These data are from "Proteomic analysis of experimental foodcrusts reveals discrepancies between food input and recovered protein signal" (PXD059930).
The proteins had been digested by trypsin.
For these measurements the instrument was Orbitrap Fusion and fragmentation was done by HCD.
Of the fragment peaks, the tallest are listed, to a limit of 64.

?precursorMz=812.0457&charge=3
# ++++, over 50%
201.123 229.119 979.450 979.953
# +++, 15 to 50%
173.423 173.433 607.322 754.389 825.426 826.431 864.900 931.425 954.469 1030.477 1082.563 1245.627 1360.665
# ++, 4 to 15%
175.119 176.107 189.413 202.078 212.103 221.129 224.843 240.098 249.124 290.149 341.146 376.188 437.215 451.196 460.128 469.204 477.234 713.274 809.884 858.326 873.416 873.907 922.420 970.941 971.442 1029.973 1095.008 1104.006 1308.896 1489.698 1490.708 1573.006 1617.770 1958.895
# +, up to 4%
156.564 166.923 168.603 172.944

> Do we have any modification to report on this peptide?
None.

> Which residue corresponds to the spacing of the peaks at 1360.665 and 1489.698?
The peaks are 129.033 apart, matching glutamate (E) with residue mass 129.043.

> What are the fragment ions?
175.119 y1; 201.123 a2; 221.129 int(FT-CO); 229.119 b2; 249.124 int(FT); 290.149 y2; 341.146 int(PDQ); 376.188 b3; 437.215 y3; 469.204 int(PDQQ); 477.234 b4; 607.322 y5; 713.274 int(PDQQED); 754.389 y6; 825.426 y7; 826.431 y7 13C; 864.900 y14-NH3 2+; 873.416 y14 2+; 922.420 y15-NH3 2+; 954.469 y8; 970.941 y16-NH3 2+; 971.442 y16-NH3 2+ 13C; 979.450 y16 2+; 979.953 y16 2+ 13C; 1029.973 y17 2+; 1030.477 y17 2+ 13C; 1082.563 y9; 1245.627 y10; 1360.665 y11; 1489.698 y12; 1490.708 y12 13C; 1617.770 y13

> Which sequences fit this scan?
VEFTPDQQEDYKEAFGLFDR
Match confidence: confident